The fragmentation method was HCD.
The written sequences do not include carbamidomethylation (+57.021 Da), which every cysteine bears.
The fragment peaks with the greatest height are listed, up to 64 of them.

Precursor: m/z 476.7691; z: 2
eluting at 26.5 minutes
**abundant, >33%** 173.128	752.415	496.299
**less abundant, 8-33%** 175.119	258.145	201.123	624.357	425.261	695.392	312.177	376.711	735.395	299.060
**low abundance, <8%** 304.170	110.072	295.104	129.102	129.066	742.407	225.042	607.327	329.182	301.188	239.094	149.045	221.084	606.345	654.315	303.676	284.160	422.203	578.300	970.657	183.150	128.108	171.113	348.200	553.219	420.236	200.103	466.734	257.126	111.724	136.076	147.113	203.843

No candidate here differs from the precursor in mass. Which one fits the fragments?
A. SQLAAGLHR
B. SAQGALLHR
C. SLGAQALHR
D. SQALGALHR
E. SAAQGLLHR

Which one? C, SLGAQALHR. Matches (b and y ions) = 5 for A, 3 for B, 12 for C, 4 for D and 3 for E.

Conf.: firm
Matched peaks: 175.119 is y1 | 312.177 is y2 | 425.261 is y3 | 496.299 is y4 | 624.357 is y5 | 695.392 is y6 | 348.200 is y6 2+ | 752.415 is y7 | 376.711 is y7 2+ | 201.123 is b2 | 258.145 is b3 | 329.182 is b4 | 607.327 is y5-NH3 | 304.170 is y5-NH3 2+ | 735.395 is y7-NH3 | 173.128 is a2 | 301.188 is a4 | 129.066 is int GA | 171.113 is int LG | 200.103 is int AQ | 257.126 is int GAQ | 110.072 is Imm-H